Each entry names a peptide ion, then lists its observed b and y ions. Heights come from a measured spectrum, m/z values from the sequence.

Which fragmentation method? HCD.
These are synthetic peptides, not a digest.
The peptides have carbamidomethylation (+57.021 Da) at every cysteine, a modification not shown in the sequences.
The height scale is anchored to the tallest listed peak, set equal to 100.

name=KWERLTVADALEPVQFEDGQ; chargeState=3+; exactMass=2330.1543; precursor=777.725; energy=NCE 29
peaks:
(147.076, 100) "y1"
(204.098, 17) "y2"
(319.125, 22) "y3"
(448.167, 9) "y4"
(492.785, 3) "b8²⁺"
(550.298, 12) "b9²⁺"
(585.817, 36) "b10²⁺"
(595.236, 10) "y5"
(600.325, 8) "b4"
(642.359, 29) "b11²⁺"
(706.880, 57) "b12²⁺"
(713.409, 5) "b5"
(755.407, 14) "b13²⁺"
(804.941, 18) "b14²⁺"
(868.970, 17) "b15²⁺"
(913.525, 6) "b7"
(919.416, 20) "y8"
(942.504, 7) "b16²⁺"
(1007.026, 9) "b17²⁺"
(1064.539, 8) "b18²⁺"
(1099.589, 10) "b9"
(1170.627, 8) "b10"
(1283.711, 5) "b11"
(1412.753, 14) "b12"
//

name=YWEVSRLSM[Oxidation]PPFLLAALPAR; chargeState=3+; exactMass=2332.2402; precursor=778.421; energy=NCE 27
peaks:
(175.119, 11) "y1"
(343.209, 11) "y3"
(350.150, 25) "b2"
(456.293, 9) "y4"
(479.193, 9) "b3"
(527.330, 19) "y5"
(583.358, 86) "y11²⁺"
(584.776, 8) "b9²⁺"
(598.367, 46) "y6"
(711.451, 49) "y7"
(755.363, 16) "b12²⁺"
(811.905, 13) "b13²⁺"
(824.535, 21) "y8"
(868.447, 14) "b14²⁺"
(878.501, 15) "y16²⁺"
(903.966, 9) "b15²⁺"
(928.035, 17) "y17²⁺"
(971.604, 8) "y9"
(992.556, 100) "y18²⁺"
(1021.510, 7) "b8"
(1068.656, 15) "y10"
(1085.596, 9) "y19²⁺"
(1165.709, 27) "y11"
(1168.546, 61) "b9"
//

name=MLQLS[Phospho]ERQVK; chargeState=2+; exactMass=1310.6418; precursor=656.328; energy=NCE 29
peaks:
(147.113, 56) "y1"
(245.132, 82) "b2"
(246.181, 14) "y2"
(373.190, 100) "b3"
(486.274, 11) "b4"
(530.341, 37) "y4"
(533.741, 9) "b8²⁺"
(590.808, 19) "y9²⁺"
(659.383, 31) "y5"
(826.382, 40) "y6"
(939.466, 17) "y7"
(1066.475, 11) "b8"
(1165.544, 10) "b9"
//

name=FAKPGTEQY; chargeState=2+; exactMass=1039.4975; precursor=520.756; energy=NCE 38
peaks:
(182.081, 100) "y1"
(219.113, 28) "b2"
(301.668, 1) "b6²⁺"
(310.140, 13) "y2"
(347.208, 8) "b3"
(439.182, 2) "y3"
(444.261, 3) "b4"
(501.282, 5) "b5"
(602.330, 17) "b6"
(694.304, 52) "y6"
(731.372, 27) "b7"
(822.399, 29) "y7"
(859.431, 8) "b8"
(893.436, 10) "y8"
//